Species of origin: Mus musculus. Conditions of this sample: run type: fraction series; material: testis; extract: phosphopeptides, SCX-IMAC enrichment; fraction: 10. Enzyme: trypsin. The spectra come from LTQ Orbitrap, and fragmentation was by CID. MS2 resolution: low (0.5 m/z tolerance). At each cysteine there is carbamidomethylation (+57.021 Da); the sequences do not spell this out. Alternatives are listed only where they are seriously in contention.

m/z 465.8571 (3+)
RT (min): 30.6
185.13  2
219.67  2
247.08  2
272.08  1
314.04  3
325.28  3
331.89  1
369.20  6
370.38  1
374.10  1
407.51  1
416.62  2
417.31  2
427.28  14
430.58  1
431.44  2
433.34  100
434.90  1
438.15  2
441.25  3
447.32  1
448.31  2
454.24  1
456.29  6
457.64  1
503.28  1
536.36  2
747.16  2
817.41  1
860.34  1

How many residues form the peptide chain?
Length: 11 residues.

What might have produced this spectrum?
YEHDSDLS[+79.9663]PPR
Probability: 99%
Next best: none in contention

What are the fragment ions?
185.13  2 [y3++]
219.67  2 [y4-H3PO4++]
247.08  2 [none]
272.08  1 [none]
314.04  3 [none]
325.28  3 [y5++]
331.89  1 [none]
369.20  6 [y3]
370.38  1 [y3 isotope]
374.10  1 [none]
407.51  1 [none]
416.62  2 [none]
417.31  2 [y7-H2O++]
427.28  14 [none]
430.58  1 [none]
431.44  2 [none]
433.34  100 [prec-H3PO4+++]
434.90  1 [none]
438.15  2 [none]
441.25  3 [none]
447.32  1 [none]
448.31  2 [none]
454.24  1 [none]
456.29  6 [none]
457.64  1 [none]
503.28  1 [none]
536.36  2 [y4]
747.16  2 [none]
817.41  1 [none]
860.34  1 [none]

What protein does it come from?
BUD13 homolog (Bud13, Q8R149), residues 337 to 347.

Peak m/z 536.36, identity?
At m/z 536.36 the ion is y4, which denotes the last 4 residues (SPPR), charge 1+.

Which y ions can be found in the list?
y3, y4 and y5.

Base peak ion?
m/z 433.34 is assigned as prec-H3PO4+++, that is, the whole peptide after loss of phosphoric acid.